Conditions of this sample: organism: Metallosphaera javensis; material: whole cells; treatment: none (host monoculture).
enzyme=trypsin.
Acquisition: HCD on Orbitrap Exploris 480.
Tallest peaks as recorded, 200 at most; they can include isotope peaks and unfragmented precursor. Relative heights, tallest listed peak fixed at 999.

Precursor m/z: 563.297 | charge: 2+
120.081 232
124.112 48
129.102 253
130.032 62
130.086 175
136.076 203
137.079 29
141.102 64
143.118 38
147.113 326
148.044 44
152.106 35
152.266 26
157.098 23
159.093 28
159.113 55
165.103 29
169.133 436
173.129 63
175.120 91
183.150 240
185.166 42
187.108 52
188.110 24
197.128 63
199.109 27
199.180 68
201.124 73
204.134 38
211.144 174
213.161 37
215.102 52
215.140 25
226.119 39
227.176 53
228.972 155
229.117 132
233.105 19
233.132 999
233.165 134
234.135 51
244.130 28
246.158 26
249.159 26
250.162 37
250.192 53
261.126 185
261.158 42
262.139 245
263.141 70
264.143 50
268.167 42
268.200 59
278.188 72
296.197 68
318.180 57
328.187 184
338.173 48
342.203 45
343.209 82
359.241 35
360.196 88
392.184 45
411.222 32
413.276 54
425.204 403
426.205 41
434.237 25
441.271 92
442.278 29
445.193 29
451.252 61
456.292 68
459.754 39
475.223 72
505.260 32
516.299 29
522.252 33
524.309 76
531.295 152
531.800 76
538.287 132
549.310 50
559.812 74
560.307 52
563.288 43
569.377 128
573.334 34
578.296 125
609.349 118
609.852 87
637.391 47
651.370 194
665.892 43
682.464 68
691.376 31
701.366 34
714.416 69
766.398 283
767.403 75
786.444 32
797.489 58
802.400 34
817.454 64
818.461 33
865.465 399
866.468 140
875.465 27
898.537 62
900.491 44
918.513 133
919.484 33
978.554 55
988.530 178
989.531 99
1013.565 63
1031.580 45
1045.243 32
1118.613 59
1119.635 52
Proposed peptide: M(+15.99)IVDLIYDK, 99%
Modified residues: oxidation on M1
Monoisotopic mass: 1124.5787 Da
Matched intensity: 49%
Bonds covered: 8 of 8
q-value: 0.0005
Neutral mass: 1124.579 Da
Residues whose order the peaks leave open: none
Ions assigned:
m/z 129.102: y1-H2O+
m/z 130.086: y1-NH3+
m/z 136.076: Imm-Y
m/z 137.079: Imm-Y 13C
m/z 147.113: y1+
m/z 197.128: b2-CH4SO+
m/z 233.132: a2+
m/z 234.135: a2+ 13C
m/z 244.130: y2-H2O+
m/z 261.126: b2+
m/z 262.139: y2+
m/z 263.141: y2+ 13C
m/z 296.197: b3-CH4SO+
m/z 328.187: int. IVD
m/z 342.203: int. DLI
m/z 360.196: b3+
m/z 392.184: int. IYD
m/z 411.222: b4-CH4SO+
m/z 425.204: y3+
m/z 426.205: y3+ 13C
m/z 441.271: int. IVDL
m/z 442.278: int. IVDL 13C
m/z 475.223: b4+
m/z 524.309: b5-CH4SO+
m/z 531.295: precursor-CH4SO++
m/z 531.800: precursor-CH4SO++ 13C
m/z 538.287: y4+
m/z 637.391: b6-CH4SO+
m/z 651.370: y5+
m/z 766.398: y6+
m/z 767.403: y6+ 13C
m/z 865.465: y7+
m/z 866.468: y7+ 13C
m/z 978.554: y8+
Further peaks fit a co-eluting peptide: IDTDIIIPAR (2+), giving y1+ 175.120, b2+ 229.117, y2+ 246.158, y3+ 343.209, b4+ 445.193, y4+ 456.292, y5+ 569.377, y6+ 682.464, y7+ 797.489, y8+ 898.537, y9+ 1013.565